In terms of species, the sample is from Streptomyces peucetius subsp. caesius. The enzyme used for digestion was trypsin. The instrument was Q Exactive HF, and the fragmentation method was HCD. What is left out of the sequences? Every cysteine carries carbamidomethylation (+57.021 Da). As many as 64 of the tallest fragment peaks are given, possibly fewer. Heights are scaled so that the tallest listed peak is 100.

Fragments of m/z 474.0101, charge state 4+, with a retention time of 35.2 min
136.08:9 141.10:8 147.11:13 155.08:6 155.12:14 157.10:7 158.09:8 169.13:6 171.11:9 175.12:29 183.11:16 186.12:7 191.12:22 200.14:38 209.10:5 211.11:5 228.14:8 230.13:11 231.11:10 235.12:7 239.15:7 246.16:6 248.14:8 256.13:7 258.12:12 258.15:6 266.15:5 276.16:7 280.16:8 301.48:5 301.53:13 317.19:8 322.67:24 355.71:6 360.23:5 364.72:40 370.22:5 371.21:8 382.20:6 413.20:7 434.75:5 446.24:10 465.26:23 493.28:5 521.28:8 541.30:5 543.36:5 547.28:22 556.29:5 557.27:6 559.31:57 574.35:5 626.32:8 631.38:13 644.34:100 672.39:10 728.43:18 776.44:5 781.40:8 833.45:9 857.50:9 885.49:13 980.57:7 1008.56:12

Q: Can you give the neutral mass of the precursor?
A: Computed: 1892.011 Da. Method: (m/z − 1.00728) × 4.

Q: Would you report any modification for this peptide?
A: No, none to report.

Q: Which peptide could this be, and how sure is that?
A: NLNVRPVFTAHPTEAAR (99%)

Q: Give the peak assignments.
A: 175.12 (y1); 246.16 (y2); 317.19 (y3); 446.24 (y4); 547.28 (y5); 644.34 (y6); 322.67 (y6(2+)); 781.40 (y7); 776.44 (y14(2+)); 833.45 (y15(2+)); 228.14 (b2); 158.09 (y1-17); 626.32 (y6-18); 382.20 (y7-18(2+)); 211.11 (b2-17); 200.14 (a2); 370.22 (int(NVR))

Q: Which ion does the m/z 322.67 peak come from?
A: At m/z 322.67: y6(2+), corresponding to the last 6 residues (PTEAAR), charge 2+.

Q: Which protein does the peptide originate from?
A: Phosphoenolpyruvate carboxylase (ppc, A0ABY6I6E5), residues 125 to 141.

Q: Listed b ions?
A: b2.

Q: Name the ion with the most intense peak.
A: The ion y6 gives the peak at m/z 644.34; it corresponds to the last 6 residues (PTEAAR), charge 1+.